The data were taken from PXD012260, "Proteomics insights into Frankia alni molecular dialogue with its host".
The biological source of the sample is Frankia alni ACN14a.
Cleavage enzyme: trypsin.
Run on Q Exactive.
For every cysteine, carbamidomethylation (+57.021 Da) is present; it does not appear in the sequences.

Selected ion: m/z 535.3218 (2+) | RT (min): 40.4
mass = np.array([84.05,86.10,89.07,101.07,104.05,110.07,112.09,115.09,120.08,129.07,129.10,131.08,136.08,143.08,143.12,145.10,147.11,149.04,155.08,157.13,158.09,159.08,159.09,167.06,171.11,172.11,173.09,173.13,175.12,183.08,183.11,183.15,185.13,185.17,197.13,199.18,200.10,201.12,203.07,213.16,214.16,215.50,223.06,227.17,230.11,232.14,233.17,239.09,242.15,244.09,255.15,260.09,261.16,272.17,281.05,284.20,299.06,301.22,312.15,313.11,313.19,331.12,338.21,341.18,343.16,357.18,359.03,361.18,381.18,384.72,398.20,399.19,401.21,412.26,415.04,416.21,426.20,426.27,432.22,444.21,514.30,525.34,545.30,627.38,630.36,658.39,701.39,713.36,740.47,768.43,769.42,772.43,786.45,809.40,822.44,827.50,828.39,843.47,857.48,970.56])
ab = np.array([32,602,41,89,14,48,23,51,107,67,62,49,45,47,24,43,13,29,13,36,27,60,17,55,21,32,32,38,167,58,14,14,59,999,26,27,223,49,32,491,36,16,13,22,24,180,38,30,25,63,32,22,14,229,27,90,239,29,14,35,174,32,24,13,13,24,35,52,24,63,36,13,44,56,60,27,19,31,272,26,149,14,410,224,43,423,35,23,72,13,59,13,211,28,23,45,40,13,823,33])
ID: VIAQLIAEGR
Match probability: 0.99
Chemical formula: C47H84N14O14
Calculated mass: 1068.6291 Da
Error: -0.1 ppm
Explained intensity: 66%
Backbone bonds with an ion: 9 of 9
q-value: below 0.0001
From protein: site-specific DNA-methyltransferase (adenine-specific) (FRAAL4992, Q0RFV7)
Protein positions: 55-64
Precursor neutral mass: 1068.629 Da
Order not fixed by the main ion series: none
Fragment assignments: 175.12: y1; 232.14: y2; 361.18: y3; 432.22: y4; 545.30: y5; 658.39: y6; 786.45: y7; 857.48: y8; 970.56: y9; 213.16: b2; 284.20: b3; 412.26: b4; 525.34: b5; 158.09: y1-17; 769.42: y7-17; 384.72: y7-18(2+); 185.17: a2; 157.13: internal IA-28; 172.11: internal AQ-28; 185.13: internal IA; 199.18: internal LI-28; 200.10: internal AQ; 227.17: internal LI; 242.15: internal QL; 313.19: internal IAQ; 426.27: internal IAQL; 84.05: imm(E-18); 86.10: imm(L/I); 101.07: imm(Q); 112.09: imm(R-17); 214.16: b2 isotope
Probably co-isolated: AGDSLLIEPR (2+), giving 129.07: b2; 244.09: b3; 272.17: y2; 331.12: b4; 401.21: y3; 444.21: b5; 514.30: y4; 627.38: y5; 740.47: y6; 827.50: y7